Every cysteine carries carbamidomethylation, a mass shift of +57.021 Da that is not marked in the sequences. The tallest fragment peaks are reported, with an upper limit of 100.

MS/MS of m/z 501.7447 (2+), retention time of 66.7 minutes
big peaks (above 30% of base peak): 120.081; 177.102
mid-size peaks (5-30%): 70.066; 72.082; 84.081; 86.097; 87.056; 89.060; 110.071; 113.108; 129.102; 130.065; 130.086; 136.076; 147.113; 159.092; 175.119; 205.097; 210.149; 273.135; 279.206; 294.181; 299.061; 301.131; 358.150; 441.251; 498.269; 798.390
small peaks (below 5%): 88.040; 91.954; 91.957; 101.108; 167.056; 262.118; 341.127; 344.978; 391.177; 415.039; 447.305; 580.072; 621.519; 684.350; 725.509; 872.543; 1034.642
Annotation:
84.081  immonium K-NH3
87.056  immonium N
101.108  immonium K
120.081  immonium F
129.102  y1-H2O
130.086  y1-NH3
147.113  y1
159.092  immonium W
177.102  a2
205.097  b2
262.118  internal FN
294.181  y2
301.131  b3-H2O
358.150  internal NWG
391.177  internal WGF
441.251  y3
498.269  y4
684.350  y5
798.390  y6
Candidate: GFNWGFFK [0.99]
PTMs: none
Theoretical neutral mass: 1001.4759 Da
Mass error: -1.1 ppm
Share of listed intensity explained: 67%
Backbone bonds with an ion: 6 of 7
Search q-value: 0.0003
From protein: Voltage-dependent anion-selective channel protein 2 (RRG08_060825, A0AAE1DGC4)
Position in protein: 50-57
Measured neutral mass: 1001.475 Da

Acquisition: Source organism: Elysia crispata. Protease used: trypsin. Run on Q Exactive, fragmented with HCD.